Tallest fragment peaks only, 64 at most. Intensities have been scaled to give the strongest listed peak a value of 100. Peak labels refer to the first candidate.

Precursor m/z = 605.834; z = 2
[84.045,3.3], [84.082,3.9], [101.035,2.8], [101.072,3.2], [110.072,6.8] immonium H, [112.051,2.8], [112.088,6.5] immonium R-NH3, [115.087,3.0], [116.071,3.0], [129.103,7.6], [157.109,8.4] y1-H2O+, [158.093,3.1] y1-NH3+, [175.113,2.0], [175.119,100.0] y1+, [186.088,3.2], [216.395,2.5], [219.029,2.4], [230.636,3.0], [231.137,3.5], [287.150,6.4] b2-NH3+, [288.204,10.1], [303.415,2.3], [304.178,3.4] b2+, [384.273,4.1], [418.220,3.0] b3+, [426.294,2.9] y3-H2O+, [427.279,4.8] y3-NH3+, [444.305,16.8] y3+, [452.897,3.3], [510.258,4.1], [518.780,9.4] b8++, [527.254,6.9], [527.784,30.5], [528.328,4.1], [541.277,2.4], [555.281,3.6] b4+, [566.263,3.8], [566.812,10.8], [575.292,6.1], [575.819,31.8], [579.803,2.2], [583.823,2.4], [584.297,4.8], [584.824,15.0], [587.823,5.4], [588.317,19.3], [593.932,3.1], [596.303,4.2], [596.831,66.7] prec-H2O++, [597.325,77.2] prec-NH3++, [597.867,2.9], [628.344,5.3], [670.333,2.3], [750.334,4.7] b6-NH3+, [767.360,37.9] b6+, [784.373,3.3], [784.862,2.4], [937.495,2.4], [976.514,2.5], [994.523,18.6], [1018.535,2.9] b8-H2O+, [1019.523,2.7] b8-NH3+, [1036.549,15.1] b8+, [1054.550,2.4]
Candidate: FRNHPDLRR
Conf.: fairly confident, 95%
Modified residues: none
Elemental formula: C52H83N21O13
Backbone bonds with an ion: 5 of 8
Source protein: NADH-quinone oxidoreductase subunit C (nuoC, A0A0S4KUL7)
Location: 121-129
Taxon: Candidatus Nitrospira
Order taken from the database: F1-R2, P5-D6, L7-R8

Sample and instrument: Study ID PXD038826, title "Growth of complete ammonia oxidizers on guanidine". Organism of origin: Candidatus Nitrospira inopinata. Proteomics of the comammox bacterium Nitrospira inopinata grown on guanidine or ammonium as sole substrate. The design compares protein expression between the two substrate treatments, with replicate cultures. The proteins were cleaved with trypsin. Fragmentation: HCD; instrument: Q Exactive HF.